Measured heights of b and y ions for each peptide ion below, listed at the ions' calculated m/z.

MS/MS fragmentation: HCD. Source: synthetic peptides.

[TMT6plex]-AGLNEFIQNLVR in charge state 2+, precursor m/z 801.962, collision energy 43
175.119	75	y(1)
274.187	11	y(2)
301.207	33	b(1)
358.229	40	b(2)
387.271	11	y(3)
471.313	23	b(3)
501.314	13	y(4)
585.356	37	b(4)
629.373	13	y(5)
714.398	100	b(5)
742.457	7	y(6)
861.467	79	b(6)
889.525	19	y(7)
974.551	30	b(7)
1018.568	8	y(8)
1102.609	9	b(8)
1132.611	11	y(9)
1216.652	8	b(9)
1245.695	5	y(10)
1302.716	14	y(11)
1428.805	11	b(11)

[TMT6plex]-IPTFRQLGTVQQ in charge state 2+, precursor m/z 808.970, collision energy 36
147.076	6	y(1)
275.135	3	y(2)
343.254	54	b(1)
541.355	3	b(3)
543.337	1	b(7) 2+
622.372	7	b(9) 2+
671.906	5	b(10) 2+
688.423	4	b(4)
735.935	10	b(11) 2+
929.516	3	y(8)
972.583	6	b(6)
1076.585	3	y(9)
1085.667	2	b(7)
1142.688	1	b(8)
1177.632	3	y(10)
1243.736	3	b(9)
1274.685	100	y(11)
1342.804	3	b(10)
1470.863	1	b(11)

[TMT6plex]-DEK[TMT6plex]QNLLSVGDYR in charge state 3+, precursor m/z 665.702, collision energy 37
175.119	14	y(1)
338.182	100	y(2)
416.252	10	b(3) 2+
480.282	9	b(4) 2+
510.231	2	y(4)
537.303	46	b(5) 2+
593.845	27	b(6) 2+
609.299	3	y(5)
650.387	13	b(7) 2+
693.903	10	b(8) 2+
696.331	10	y(6)
809.415	7	y(7)
829.462	11	b(11) 2+
910.993	3	b(12) 2+
922.499	4	y(8)
1073.599	2	b(5)

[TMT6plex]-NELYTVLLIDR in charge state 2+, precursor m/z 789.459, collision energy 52
175.119	100	y(1)
290.146	11	y(2)
344.213	55	b(1)
403.230	5	y(3)
473.256	100	b(2)
516.314	4	y(4)
586.340	57	b(3)
629.398	3	y(5)
728.466	2	y(6)
749.403	26	b(4)
850.451	15	b(5)
949.519	2	b(6)

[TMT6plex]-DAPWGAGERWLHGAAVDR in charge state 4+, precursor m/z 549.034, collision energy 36
175.119	38	y(1)
290.146	3	y(2)
345.197	16	b(1)
363.188	15	y(7) 2+
389.214	6	y(3)
416.234	100	b(2)
460.251	19	y(4)
479.916	2	y(13) 3+
498.924	4	y(14) 3+
513.287	13	b(3)
531.289	16	y(5)
535.942	6	b(12) 3+
554.949	11	b(13) 3+
578.628	4	b(14) 3+
585.299	22	b(9) 2+
588.310	70	y(6)
590.820	5	y(10) 2+
593.301	2	y(16) 3+
602.308	3	b(15) 3+
655.342	3	y(11) 2+
673.673	2	b(17) 3+
678.338	26	b(10) 2+
683.852	23	y(12) 2+
699.366	6	b(4)
719.371	20	y(13) 2+
725.369	14	y(7)
734.880	60	b(11) 2+
747.882	75	y(14) 2+
756.388	13	b(5)
803.410	3	b(12) 2+
827.425	2	b(6)
831.921	2	b(13) 2+
838.453	3	y(8)
840.921	17	y(15) 2+
889.448	3	y(16) 2+
1013.489	2	b(8)
1024.532	4	y(9)

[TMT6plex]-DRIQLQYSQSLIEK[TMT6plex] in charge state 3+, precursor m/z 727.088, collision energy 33
251.153	15	b(2) 2+
307.695	3	b(3) 2+
309.705	3	y(3) 2+
345.197	17	b(1)
371.724	18	b(4) 2+
376.276	86	y(1)
428.266	12	b(5) 2+
492.295	67	b(6) 2+
501.298	7	b(2)
505.318	100	y(2)
573.827	24	b(7) 2+
614.382	4	b(3)
617.343	23	b(8) 2+
618.402	62	y(3)
681.372	31	b(9) 2+
724.888	31	b(10) 2+
731.486	19	y(4)
742.441	5	b(4)
781.430	10	b(11) 2+
818.518	23	y(5)
837.972	4	b(12) 2+
855.525	5	b(5)
902.494	3	b(13) 2+
918.033	2	y(13) 2+
946.577	4	y(6)
983.584	10	b(6)
1033.609	8	y(7)
1146.647	3	b(7)
1196.672	3	y(8)
1233.679	4	b(8)
1361.737	2	b(9)
1448.770	2	b(10)